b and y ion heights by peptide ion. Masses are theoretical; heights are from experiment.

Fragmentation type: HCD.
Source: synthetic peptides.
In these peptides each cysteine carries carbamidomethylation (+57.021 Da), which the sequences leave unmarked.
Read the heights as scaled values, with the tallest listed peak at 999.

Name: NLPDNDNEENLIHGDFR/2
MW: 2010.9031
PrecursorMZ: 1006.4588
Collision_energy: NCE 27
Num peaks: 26
175.12 30 y1
228.13 60 b2
322.19 330 y2
325.19 20 b3
437.21 20 y3
494.24 200 y4
631.29 350 y5
744.38 110 y6
786.86 80 y13++
844.37 10 y14++
857.46 40 y7
892.90 999 y15++
949.44 50 y16++
971.51 60 y8
1041.41 40 b9
1100.55 50 y9
1229.59 30 y10
1268.54 20 b11
1343.63 50 y11
1381.62 20 b12
1458.66 20 y12
1518.68 30 b13
1572.70 20 y13
1687.73 10 y14
1690.73 30 b15
1784.78 70 y15

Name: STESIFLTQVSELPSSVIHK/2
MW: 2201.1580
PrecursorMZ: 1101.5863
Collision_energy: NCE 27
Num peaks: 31
189.09 30 b2
284.17 200 y2
318.13 50 b3
397.26 130 y3
405.16 160 b4
496.32 40 y4
518.25 140 b5
583.36 50 y5
665.31 190 b6
670.39 30 y6
712.89 40 y13++
767.44 999 y7
769.43 30 y14++
778.40 130 b7
842.97 150 y15++
879.45 80 b8
880.53 300 y8
899.51 60 y16++
943.03 60 y17++
1007.50 90 b9
1009.57 160 y9
1096.60 859 y10
1106.57 190 b10
1193.60 30 b11
1195.67 490 y11
1322.65 30 b12
1323.73 300 y12
1424.77 659 y13
1435.73 60 b13
1537.86 270 y14
1684.93 300 y15

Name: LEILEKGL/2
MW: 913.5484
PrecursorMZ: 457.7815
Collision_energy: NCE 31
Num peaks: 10
132.10 60 y1
189.12 40 y2
243.13 999 b2
317.22 629 y3
356.22 210 b3
446.26 380 y4
559.34 360 y5
672.43 440 y6
783.46 90 b7
801.47 120 y7